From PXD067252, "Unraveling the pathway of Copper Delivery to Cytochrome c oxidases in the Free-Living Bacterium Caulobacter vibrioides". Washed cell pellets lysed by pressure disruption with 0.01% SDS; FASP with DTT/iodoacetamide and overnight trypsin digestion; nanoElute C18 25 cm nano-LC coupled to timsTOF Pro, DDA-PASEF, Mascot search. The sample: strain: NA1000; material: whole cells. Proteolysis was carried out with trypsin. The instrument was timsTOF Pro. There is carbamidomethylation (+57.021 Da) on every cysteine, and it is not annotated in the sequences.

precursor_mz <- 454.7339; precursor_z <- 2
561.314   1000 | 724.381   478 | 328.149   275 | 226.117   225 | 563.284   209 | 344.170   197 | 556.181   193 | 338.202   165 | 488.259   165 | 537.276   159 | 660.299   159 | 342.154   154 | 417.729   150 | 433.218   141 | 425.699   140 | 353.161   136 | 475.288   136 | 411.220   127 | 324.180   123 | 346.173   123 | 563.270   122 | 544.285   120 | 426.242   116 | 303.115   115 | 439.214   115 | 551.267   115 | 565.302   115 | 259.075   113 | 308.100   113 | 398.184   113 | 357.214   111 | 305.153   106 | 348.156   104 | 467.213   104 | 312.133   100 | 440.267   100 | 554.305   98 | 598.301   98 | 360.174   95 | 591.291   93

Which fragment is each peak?
- 561.31: y4
- 724.38: y5
- 344.17: y2-NH3
- 411.22: y6(2+)
- 544.29: y4-NH3
- 348.16: b3

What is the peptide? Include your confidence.
SPYSIWR, 90%